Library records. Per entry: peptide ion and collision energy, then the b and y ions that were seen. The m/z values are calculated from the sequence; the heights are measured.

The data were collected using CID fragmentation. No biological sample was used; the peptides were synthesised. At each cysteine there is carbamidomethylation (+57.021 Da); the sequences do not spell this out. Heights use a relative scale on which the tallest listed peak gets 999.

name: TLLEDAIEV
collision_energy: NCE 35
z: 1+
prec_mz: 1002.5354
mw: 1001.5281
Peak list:
<p m="328.223" h="20"/> b3;
<p m="457.266" h="50"/> b4;
<p m="546.277" h="30"/> y5;
<p m="572.293" h="90"/> b5;
<p m="643.330" h="380"/> b6;
<p m="675.320" h="60"/> y6;
<p m="756.414" h="809"/> b7;
<p m="788.404" h="70"/> y7;
<p m="885.456" h="999"/> b8
$$$$

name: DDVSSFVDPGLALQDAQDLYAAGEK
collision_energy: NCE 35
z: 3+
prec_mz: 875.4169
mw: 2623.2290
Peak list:
<p m="330.130" h="30"/> b3;
<p m="333.177" h="80"/> y3;
<p m="404.214" h="60"/> y4;
<p m="417.162" h="30"/> b4;
<p m="475.251" h="130"/> y5;
<p m="504.194" h="20"/> b5;
<p m="590.778" h="20"/> y11^2;
<p m="638.314" h="160"/> y6;
<p m="651.262" h="90"/> b6;
<p m="654.807" h="60"/> y12^2;
<p m="711.349" h="90"/> y13^2;
<p m="746.868" h="160"/> y14^2;
<p m="750.330" h="310"/> b7;
<p m="751.398" h="190"/> y7;
<p m="803.410" h="50"/> y15^2;
<p m="831.920" h="60"/> y16^2;
<p m="865.357" h="200"/> b8;
<p m="866.425" h="330"/> y8;
<p m="880.447" h="40"/> y17^2;
<p m="937.960" h="999"/> y18^2;
<p m="962.410" h="20"/> b9;
<p m="987.494" h="410"/> y19^2;
<p m="994.484" h="260"/> y9;
<p m="1019.432" h="20"/> b10;
<p m="1061.029" h="300"/> y20^2;
<p m="1065.521" h="90"/> y10;
<p m="1104.545" h="240"/> y21^2;
<p m="1132.516" h="120"/> b11;
<p m="1148.061" h="480"/> y22^2;
<p m="1180.548" h="150"/> y11;
<p m="1203.553" h="100"/> b12;
<p m="1308.607" h="50"/> y12;
<p m="1316.637" h="30"/> b13;
<p m="1421.691" h="30"/> y13;
<p m="1444.695" h="10"/> b14;
<p m="1492.728" h="20"/> y14
$$$$

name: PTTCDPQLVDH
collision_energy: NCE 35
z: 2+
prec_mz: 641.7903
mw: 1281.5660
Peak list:
<p m="199.108" h="50"/> b2;
<p m="271.104" h="150"/> y2;
<p m="300.155" h="20"/> b3;
<p m="354.687" h="20"/> y6^2;
<p m="370.172" h="110"/> y3;
<p m="412.201" h="20"/> y7^2;
<p m="460.186" h="60"/> b4;
<p m="483.256" h="110"/> y4;
<p m="492.216" h="30"/> y8^2;
<p m="542.740" h="170"/> y9^2;
<p m="575.213" h="579"/> b5;
<p m="593.264" h="40"/> y10^2;
<p m="611.315" h="90"/> y5;
<p m="708.367" h="999"/> y6;
<p m="800.324" h="70"/> b7;
<p m="823.394" h="330"/> y7;
<p m="913.408" h="110"/> b8;
<p m="983.425" h="200"/> y8;
<p m="1012.477" h="240"/> b9;
<p m="1084.473" h="230"/> y9;
<p m="1127.504" h="330"/> b10
$$$$

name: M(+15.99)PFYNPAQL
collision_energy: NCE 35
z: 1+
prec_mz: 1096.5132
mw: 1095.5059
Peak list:
<p m="392.164" h="40"/> b3;
<p m="428.250" h="490"/> y4;
<p m="542.293" h="270"/> y5;
<p m="555.227" h="130"/> b4;
<p m="669.270" h="959"/> b5;
<p m="705.357" h="230"/> y6;
<p m="766.323" h="40"/> b6;
<p m="837.360" h="310"/> b7;
<p m="852.425" h="160"/> y7;
<p m="949.478" h="80"/> y8;
<p m="965.419" h="999"/> b8
$$$$